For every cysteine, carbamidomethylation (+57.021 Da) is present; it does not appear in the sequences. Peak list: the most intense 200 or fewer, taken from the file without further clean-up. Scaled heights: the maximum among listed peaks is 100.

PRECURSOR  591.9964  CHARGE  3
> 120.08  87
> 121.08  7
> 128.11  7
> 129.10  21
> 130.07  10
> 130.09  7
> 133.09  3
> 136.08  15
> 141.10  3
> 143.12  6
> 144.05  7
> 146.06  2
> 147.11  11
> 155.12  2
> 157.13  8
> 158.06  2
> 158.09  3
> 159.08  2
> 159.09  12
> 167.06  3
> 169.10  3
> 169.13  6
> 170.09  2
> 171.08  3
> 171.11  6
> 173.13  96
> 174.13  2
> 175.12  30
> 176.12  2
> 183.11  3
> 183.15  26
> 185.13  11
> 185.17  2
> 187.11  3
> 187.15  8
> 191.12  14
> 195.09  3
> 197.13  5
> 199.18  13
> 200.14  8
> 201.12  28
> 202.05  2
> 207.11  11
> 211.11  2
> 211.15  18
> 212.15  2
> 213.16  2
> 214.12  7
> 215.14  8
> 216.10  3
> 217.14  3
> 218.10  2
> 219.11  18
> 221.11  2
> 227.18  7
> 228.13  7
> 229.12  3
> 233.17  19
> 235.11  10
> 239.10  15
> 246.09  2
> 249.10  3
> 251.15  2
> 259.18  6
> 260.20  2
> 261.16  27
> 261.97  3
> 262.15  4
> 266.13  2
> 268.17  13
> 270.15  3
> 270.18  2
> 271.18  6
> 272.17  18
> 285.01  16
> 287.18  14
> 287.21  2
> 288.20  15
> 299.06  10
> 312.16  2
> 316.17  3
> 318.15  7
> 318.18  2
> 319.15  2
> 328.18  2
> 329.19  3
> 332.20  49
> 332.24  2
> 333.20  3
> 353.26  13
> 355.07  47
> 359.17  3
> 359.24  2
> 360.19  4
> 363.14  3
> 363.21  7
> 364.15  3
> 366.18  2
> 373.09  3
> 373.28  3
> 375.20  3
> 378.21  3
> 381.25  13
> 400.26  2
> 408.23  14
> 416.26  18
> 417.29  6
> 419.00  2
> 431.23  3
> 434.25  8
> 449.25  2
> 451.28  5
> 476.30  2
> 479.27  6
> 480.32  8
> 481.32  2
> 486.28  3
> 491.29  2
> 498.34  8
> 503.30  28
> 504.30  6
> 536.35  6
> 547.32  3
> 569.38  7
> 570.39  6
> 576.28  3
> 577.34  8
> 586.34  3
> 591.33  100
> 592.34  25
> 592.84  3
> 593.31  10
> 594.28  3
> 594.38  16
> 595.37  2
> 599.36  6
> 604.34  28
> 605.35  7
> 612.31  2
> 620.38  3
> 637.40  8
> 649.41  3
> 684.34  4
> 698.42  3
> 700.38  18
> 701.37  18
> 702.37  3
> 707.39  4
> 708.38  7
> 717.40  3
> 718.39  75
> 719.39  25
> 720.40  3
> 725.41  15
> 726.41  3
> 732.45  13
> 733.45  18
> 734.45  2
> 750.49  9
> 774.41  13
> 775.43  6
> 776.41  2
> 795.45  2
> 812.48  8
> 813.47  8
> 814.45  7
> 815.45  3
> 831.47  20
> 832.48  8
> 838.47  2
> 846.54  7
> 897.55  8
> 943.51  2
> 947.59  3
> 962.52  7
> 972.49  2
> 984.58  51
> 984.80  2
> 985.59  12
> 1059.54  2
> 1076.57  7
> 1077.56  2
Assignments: y1 +R 175.12, y2 +I 288.20, y3 +A 359.24, y4 +G 416.26, y5 +S 503.30, y6 +T 604.34, y7 +N 718.39, y8 +L 831.47, y9 +M 962.52, y10 +N 1076.57, b2 +FA 219.11, b3 +P 316.17, b5 +IG 486.28, b6 +L 599.36, b7 +V 698.42, b8 +N 812.48, b9 +M 943.51, y1-NH3 158.09, y2-NH3 271.18, y6-H2O 586.34, y7-H2O 700.38, y8-NH3 814.45, b8-NH3 795.45, a2 191.12, SGA internal 216.10, PIG internal 268.17, GLV internal 270.18, LNT internal 329.19, NML internal 359.17, PIGL internal 381.25, PIGLV internal 480.32, F immonium 120.08, F immonium isotope 121.08, y1 isotope 176.12, PIGLV internal isotope 481.32, y5 isotope 504.30, y6 isotope 605.35, y7 isotope 719.39, y7 2nd isotope 720.40, y8-NH3 isotope 815.45, y8 isotope 832.48, y10 isotope 1077.56
Top candidate: FAPIGLVNMLNTSGAIR
Match probability: 99%
Other possibilities: -
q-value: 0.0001
Precursor neutral mass: 1772.967 Da
Residues the ladder does not order: F1-A2, I4-G5

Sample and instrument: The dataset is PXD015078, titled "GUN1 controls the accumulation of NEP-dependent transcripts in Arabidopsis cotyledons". Species of origin: Arabidopsis thaliana. Recorded for this sample: strain: Col-0; genotype: wild type; material: seedlings (cotyledons); treatment: none (no lincomycin); time: 6 days after sowing; extract: soluble protein fraction. The peptides come from proteins digested with trypsin. Tandem mass spectra were obtained on Q Exactive.